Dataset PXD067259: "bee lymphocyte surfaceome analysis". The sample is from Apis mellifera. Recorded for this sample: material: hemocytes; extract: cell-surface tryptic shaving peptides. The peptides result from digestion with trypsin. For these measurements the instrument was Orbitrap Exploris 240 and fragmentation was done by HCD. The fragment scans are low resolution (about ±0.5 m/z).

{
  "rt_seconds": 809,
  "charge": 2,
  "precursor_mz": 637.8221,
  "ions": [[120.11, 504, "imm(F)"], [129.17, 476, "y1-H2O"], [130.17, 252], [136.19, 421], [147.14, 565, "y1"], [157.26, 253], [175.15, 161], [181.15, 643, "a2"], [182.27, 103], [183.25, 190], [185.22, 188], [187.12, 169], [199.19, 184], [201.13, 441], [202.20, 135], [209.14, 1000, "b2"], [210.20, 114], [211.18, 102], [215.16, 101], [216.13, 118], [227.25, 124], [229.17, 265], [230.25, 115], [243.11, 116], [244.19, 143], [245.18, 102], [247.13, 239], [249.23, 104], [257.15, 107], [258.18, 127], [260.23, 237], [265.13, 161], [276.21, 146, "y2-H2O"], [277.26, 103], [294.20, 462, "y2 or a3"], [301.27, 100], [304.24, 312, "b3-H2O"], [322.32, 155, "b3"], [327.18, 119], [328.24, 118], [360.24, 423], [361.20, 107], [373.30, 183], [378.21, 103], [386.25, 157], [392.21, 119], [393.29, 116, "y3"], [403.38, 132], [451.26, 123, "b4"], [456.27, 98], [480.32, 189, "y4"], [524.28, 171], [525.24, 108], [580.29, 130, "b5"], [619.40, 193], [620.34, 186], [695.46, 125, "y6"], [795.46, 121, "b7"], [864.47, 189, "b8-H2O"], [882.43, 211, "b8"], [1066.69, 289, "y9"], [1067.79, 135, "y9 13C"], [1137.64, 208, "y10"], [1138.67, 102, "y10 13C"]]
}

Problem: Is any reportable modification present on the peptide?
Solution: No, there is none to report.

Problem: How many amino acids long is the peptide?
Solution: Length: 11 residues.

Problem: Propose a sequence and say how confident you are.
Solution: HALEESQSVFK
Estimated probability: 0.99